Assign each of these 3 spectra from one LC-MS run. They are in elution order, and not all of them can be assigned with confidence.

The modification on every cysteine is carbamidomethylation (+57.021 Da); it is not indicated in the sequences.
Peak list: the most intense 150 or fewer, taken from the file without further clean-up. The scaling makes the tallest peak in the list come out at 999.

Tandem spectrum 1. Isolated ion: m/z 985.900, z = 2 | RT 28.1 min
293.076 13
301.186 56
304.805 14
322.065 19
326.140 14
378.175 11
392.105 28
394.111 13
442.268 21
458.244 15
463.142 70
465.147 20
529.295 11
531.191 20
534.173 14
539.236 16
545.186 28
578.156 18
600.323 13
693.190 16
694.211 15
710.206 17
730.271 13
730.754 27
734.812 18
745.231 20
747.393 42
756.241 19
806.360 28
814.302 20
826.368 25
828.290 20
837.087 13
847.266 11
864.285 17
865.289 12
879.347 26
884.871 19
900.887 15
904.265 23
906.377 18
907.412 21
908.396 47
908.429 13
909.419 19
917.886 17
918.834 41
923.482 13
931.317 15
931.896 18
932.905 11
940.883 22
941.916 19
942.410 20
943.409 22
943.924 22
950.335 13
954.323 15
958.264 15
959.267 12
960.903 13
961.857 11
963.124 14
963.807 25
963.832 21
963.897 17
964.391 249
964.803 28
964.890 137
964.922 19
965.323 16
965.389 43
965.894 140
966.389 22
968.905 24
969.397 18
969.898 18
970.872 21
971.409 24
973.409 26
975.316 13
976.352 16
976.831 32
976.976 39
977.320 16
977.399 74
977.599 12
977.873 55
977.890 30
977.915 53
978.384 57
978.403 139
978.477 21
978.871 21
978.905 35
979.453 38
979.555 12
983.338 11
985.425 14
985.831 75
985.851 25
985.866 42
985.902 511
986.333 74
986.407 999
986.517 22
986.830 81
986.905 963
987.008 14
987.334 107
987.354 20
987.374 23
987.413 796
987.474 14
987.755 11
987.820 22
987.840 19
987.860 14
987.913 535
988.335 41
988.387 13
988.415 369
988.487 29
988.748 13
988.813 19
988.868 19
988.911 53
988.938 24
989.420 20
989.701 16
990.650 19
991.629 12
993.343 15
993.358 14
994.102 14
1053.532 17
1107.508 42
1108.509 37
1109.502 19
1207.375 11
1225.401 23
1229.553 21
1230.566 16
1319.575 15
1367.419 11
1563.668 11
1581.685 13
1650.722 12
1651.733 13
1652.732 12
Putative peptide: CCAADDK(carb)EACFAVEGPK (prob. 90%)
Modified residues: carbamylation on K7
Fragment ions:
293.076 → a2
301.186 → y3
392.105 → b3
463.142 → b4
529.295 → y5
578.156 → b5
600.323 → y6
693.190 → b6
747.393 → y7
847.266 → b7-NH3
864.285 → b7
865.289 → b7 13C
907.412 → y8
975.316 → b8-H2O
977.399 → precursor-NH3(2+)
978.477 → y9
985.902 → precursor(2+)
986.407 → precursor(2+) 13C
986.905 → precursor(2+) 13C2
993.343 → b8
1107.508 → y10
1108.509 → y10 13C
1207.375 → b10-NH3
1650.722 → y15
1651.733 → y15 13C
1652.732 → y15 13C2

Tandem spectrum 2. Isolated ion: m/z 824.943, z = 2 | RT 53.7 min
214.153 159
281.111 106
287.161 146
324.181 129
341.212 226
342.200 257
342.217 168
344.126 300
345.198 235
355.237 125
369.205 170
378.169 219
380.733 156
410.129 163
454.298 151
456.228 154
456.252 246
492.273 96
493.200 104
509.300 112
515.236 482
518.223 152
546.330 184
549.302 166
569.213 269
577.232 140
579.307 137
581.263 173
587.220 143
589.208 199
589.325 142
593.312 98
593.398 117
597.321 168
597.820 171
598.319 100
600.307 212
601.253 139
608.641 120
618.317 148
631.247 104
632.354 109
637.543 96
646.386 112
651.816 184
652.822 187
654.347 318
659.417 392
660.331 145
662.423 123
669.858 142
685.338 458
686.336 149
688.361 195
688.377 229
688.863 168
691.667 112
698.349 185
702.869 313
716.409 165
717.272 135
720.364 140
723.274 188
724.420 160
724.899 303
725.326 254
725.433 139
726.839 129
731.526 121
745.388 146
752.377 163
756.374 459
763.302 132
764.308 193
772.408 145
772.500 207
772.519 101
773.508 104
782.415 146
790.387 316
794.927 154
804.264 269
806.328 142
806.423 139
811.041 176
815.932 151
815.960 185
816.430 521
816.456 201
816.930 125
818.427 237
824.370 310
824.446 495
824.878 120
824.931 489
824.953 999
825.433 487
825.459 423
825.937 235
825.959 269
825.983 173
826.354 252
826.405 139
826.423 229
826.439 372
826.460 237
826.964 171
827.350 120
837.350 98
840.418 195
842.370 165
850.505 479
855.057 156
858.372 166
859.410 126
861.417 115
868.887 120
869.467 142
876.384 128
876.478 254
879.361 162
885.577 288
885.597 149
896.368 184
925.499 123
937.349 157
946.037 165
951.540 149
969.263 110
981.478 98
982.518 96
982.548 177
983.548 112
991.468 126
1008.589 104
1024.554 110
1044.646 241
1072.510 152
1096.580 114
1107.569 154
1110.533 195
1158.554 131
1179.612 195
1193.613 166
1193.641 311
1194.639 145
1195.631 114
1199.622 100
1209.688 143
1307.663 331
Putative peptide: DLLNPNLLAGIHCAK (prob. 99%)
Modified residues: only the fixed ones
Termini: one end was not made by the enzyme
Fragment ions:
342.200 → b3
456.252 → b4
515.236 → y4
597.321 → y11(2+)
597.820 → y11(2+) 13C
598.319 → y11(2+) 13C2
654.347 → y12(2+)
685.338 → y6
686.336 → y6 13C
756.374 → y7
815.932 → precursor-H2O(2+)
816.430 → precursor-NH3(2+)
816.930 → precursor-NH3(2+) 13C
869.467 → y8
876.478 → b8-NH3
982.548 → y9
983.548 → y9 13C
1096.580 → y10
1193.641 → y11
1194.639 → y11 13C
1307.663 → y12

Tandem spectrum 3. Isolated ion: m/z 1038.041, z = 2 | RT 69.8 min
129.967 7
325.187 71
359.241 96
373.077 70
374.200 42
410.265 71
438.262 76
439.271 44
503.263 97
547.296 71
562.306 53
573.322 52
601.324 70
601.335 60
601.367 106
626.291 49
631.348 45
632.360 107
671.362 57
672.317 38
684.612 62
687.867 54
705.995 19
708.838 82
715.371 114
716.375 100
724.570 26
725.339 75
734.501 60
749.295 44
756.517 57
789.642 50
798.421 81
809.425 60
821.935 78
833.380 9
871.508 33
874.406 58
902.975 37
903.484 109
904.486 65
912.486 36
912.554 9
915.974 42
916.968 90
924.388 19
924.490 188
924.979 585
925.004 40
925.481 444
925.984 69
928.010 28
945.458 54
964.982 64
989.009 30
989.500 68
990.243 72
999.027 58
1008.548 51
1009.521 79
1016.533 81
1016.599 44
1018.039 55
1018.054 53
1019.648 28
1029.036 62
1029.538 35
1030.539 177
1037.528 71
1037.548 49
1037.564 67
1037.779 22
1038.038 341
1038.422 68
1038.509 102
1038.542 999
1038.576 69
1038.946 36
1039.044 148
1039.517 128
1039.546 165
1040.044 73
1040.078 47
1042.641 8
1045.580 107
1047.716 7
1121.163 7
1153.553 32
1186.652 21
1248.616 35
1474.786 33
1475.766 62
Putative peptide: VQPIYGGTNEIMK(carb)ELIAR (prob. 30%)
Fragment ions:
325.187 → b3
359.241 → y3
573.322 → y9(2+)
601.335 → b5
601.367 → y5
715.371 → b7
716.375 → b7 13C
798.421 → b8-H2O
915.974 → y16-NH3(2+)
924.490 → y16(2+)
1016.599 → y8
1029.036 → precursor-H2O(2+)
1029.538 → precursor-H2O(2+) 13C
1474.786 → y13

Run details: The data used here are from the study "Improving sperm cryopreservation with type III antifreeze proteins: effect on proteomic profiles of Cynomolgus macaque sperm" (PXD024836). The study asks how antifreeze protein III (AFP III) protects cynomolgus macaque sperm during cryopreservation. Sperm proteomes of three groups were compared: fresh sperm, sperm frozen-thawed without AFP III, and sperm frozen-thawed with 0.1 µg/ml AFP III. Sample details: organism: Macaca fascicularis; material: sperm. enzyme=trypsin. Acquisition was done on timsTOF Pro.